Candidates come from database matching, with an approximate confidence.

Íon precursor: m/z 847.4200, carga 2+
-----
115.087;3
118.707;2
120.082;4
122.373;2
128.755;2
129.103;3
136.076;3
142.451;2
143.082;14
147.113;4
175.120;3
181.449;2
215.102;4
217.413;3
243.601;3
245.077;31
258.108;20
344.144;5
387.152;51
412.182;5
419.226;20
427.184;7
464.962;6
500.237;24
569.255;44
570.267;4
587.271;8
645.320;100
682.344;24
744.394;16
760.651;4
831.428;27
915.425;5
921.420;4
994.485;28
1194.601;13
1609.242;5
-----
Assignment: [Carbamyl]-VDELSLYSVPEGQSK
Estimated probability: 99%
Alternatives: none
Modifications: carbamylation on the N-terminus
Calculated mass: 1692.8206 Da
Mass error: +2.8 ppm
Bonds covered: 11 of 14
Protein's organism: Homo sapiens
Neutral mass: 1692.825 Da
Order not fixed by the main ion series: P10-E11, G12-S14
Fragment annotation: y1 147.11, y4 419.23, y6 645.32, y7 744.39, y8 831.43, y9 994.49, y11 1194.60, b1 143.08, b2 258.11, b3 387.15, b4 500.24, b5 587.27, y1-H2O 129.10, b5-H2O 569.26, b6-H2O 682.34, a1 115.09, int. DE 245.08, int. PEGQ 412.18, imm. Y 136.08

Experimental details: The sample analysed here came from Homo sapiens. Experimental condition: strain: HEK293T; material: cells; method: Q Exactive, data-dependent MS/MS. The proteins were cleaved with trypsin. Peptide fragmentation: HCD.